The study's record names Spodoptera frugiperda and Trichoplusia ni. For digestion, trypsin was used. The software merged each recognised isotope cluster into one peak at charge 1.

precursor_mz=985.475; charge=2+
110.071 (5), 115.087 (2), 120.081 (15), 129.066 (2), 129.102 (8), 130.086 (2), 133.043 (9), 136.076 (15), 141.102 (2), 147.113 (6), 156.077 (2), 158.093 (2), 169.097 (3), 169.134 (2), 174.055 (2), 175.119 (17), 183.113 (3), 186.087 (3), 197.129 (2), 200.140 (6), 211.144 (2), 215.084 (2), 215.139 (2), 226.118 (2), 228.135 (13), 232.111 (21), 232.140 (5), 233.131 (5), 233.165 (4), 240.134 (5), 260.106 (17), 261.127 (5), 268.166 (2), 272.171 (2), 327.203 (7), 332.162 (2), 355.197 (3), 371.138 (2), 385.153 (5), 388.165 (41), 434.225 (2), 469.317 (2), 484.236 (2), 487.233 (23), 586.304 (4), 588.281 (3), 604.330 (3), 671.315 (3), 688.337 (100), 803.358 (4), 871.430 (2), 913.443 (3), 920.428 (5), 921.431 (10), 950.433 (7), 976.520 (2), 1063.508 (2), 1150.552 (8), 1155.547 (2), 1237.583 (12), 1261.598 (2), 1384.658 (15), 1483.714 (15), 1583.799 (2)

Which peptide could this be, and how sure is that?
1. C[Carbamidomethyl]VQVVFSSLFDPNTNSR | 99%

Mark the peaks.
175.119 is y1 | 688.337 is y6 | 803.358 is y7 | 950.433 is y8 | 1063.508 is y9 | 1150.552 is y10 | 1237.583 is y11 | 1384.658 is y12 | 1483.714 is y13 | 260.106 is b2 | 388.165 is b3 | 487.233 is b4 | 586.304 is b5 | 158.093 is y1-NH3 | 671.315 is y6-NH3 | 371.138 is b3-NH3 | 133.043 is a1 | 232.111 is a2 | 200.140 is internal VQ-CO | 228.135 is internal VQ | 327.203 is internal VQV | 120.081 is Imm-F

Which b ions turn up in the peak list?
b2, b3, b4 and b5.

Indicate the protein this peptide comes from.
Proteasome-associated protein ECM29 homolog isoform X1 (LOC118282409, A0A9R0DLS0, Spodoptera frugiperda), residues 326 to 342; the same sequence is also encoded elsewhere (other genes: 2).

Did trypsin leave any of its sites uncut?
It has none.

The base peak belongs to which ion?
Identity of m/z 688.337: y6 - the last 6 residues (PNTNSR), charge 1+.